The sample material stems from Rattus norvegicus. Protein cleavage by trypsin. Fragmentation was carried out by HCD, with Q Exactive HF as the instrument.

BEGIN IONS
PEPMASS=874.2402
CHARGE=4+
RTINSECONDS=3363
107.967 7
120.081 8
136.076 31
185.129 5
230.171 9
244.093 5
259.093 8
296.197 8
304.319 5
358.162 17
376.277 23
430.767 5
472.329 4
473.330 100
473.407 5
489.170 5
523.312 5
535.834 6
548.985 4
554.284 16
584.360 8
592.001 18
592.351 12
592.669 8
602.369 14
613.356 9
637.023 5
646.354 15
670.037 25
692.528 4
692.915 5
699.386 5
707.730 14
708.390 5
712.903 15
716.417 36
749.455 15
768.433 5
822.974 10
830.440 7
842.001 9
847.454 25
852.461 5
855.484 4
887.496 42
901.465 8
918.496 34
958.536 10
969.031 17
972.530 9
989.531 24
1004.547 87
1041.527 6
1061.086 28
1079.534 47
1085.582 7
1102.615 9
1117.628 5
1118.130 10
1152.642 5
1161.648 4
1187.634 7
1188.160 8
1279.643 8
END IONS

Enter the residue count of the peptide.
Residue count: 27.

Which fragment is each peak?
376.277,y1
473.330,y2
602.369,y3
716.417,y4
847.454,y5
918.496,y6
989.531,y7
1102.615,y8
430.767,b4++
535.834,b6++
692.915,b10++
749.455,b11++
822.974,b12++
887.496,b13++
969.031,b14++
1004.547,b15++
1061.086,b16++
1117.628,b17++
584.360,y3-H2O
699.386,y4-NH3
830.440,y5-NH3
901.465,y6-NH3
1085.582,y8-NH3
852.461,y14-NH3++
1152.642,b18-NH3++
1188.160,b19-NH3++
185.129,AI internal
244.093,NE internal
136.076,imm Y
230.171,cleaved tag
1118.130,b17++ M+1

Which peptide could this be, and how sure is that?
[+229.1629]-SGEK[+229.1629]PLLGGSLM[+15.9949]EYAILSAIAAMNEPK[+229.1629] [secure]

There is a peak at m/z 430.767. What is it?
For m/z 430.767, the assignment is b4++: the first 4 residues (SGEK), charge 2+.